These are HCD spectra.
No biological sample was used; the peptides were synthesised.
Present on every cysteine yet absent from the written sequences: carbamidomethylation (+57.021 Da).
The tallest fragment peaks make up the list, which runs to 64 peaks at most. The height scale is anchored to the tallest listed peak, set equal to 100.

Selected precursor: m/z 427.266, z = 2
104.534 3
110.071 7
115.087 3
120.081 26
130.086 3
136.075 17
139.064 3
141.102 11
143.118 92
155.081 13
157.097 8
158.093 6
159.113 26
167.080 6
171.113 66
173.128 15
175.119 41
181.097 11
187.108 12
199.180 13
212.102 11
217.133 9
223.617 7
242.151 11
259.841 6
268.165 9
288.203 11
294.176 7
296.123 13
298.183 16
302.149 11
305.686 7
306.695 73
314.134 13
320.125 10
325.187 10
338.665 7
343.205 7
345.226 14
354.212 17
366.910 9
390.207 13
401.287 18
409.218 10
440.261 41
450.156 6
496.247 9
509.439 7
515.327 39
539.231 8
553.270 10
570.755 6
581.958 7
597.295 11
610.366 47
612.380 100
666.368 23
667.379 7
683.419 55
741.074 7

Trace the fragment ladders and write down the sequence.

For precursor m/z 427.266 and charge 2+: neutral mass 852.517 Da.

y series | from C-terminus | start H2O + H+ (19.018):
y1 175.119: +156.101 = R
y2 288.203: +113.084 = L/I
y3 401.287: +113.084 = L/I
y4 515.327: +114.040 = N
y5 612.380: +97.053 = P
y6 683.419: +71.039 = A
Beyond the last y ion, up to the whole peptide (MH+): 170.11 = a gap consistent with A + V, or G + L/I

b series, reading in from the N-terminus, initial value a proton (1.007):
b2 171.113: +170.106 = a gap consistent with A + V, or G + L/I
b3 242.151: +71.038 = A

Sequence with mass gaps: [170.106]APNLLR. L is written for L/I.

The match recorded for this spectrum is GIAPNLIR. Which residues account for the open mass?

Gap 170.106 -> GI (170.106)
Calculated mass 852.518 Da; observed 852.517 Da.

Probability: 99%
Ions assigned:
- 143.12: a2
- 158.09: y1-17
- 171.11: b2
- 175.12: y1
- 212.10: int. PN
- 242.15: b3
- 288.20: y2
- 298.18: y5-17^2+
- 306.70: y5^2+
- 325.19: int. PNL
- 401.29: y3
- 515.33: y4
- 612.38: y5
- 683.42: y6